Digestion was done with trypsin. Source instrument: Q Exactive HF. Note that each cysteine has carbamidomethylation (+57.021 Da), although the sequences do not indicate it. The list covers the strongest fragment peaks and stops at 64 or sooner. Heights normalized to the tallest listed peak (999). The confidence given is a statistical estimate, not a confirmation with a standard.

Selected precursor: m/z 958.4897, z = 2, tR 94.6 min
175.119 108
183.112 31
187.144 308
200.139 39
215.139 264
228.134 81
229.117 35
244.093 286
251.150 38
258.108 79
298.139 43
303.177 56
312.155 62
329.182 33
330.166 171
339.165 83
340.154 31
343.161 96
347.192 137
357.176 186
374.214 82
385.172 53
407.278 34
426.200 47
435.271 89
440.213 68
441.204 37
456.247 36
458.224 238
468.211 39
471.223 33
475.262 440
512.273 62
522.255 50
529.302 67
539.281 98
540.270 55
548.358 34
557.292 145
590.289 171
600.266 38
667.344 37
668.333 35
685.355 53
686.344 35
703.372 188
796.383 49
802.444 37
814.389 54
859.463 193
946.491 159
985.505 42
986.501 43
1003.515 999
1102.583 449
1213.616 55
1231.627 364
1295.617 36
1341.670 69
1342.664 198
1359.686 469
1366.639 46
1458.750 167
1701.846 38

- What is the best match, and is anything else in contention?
  TLDQVQEVGSGVLDTAQR (prob. 99%)

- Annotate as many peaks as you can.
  {"y1 +R": 175.12, "y2 +Q": 303.18, "y3 +A": 374.21, "y4 +T": 475.26, "y5 +D": 590.29, "y6 +L": 703.37, "y7 +V": 802.44, "y8 +G": 859.46, "y9 +S": 946.49, "y10 +G": 1003.52, "y11 +V": 1102.58, "y12 +E": 1231.63, "y13 +Q": 1359.69, "y14 +V": 1458.75, "y16 +DQ": 1701.85, "b2 +TL": 215.14, "b3 +D": 330.17, "b4 +Q": 458.22, "b5 +V": 557.29, "b6 +Q": 685.36, "b7 +E": 814.39, "b12": 1213.62, "y6-NH3": 686.34, "y10-H2O": 985.51, "y13-H2O": 1341.67, "y13-NH3": 1342.66, "b3-H2O": 312.16, "b4-H2O": 440.21, "b5-H2O": 539.28, "b5-NH3": 540.27, "b6-H2O": 667.34, "b7-H2O": 796.38, "a2": 187.14, "a5": 529.30, "internal-QV-CO": 200.14, "internal-QV": 228.13, "internal-LD": 229.12, "internal-DQ": 244.09, "internal-QE": 258.11, "internal-DQV": 343.16, "internal-LDQ": 357.18, "internal-LDQV": 456.25, "internal-DQVQ": 471.22, "y10-H2O 13C": 986.50}